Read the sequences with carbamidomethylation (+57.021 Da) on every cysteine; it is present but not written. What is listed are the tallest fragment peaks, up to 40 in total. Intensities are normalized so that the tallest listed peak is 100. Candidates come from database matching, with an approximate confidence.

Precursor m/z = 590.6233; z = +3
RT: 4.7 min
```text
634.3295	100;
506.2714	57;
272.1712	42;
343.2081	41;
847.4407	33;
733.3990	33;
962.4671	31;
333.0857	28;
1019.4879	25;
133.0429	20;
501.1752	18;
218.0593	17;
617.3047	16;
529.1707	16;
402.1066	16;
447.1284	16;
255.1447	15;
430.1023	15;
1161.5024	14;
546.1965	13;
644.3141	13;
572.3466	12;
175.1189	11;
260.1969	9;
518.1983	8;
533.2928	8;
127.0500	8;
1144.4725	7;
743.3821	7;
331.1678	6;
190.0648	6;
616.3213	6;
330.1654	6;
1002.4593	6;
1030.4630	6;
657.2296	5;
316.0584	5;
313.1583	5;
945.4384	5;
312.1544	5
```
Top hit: RPPEDFETPSGERPR
Probability correct: 0.60
Neutral mass: 1768.848 Da
Annotation: y1 = 175.1189, y2-17 = 255.1447, y2 = 272.1712

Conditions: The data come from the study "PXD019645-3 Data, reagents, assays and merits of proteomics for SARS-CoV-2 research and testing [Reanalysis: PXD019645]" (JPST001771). Recorded for this sample: material: cells. Peptides were generated by digestion with trypsin. Instrument used: Orbitrap Fusion Lumos.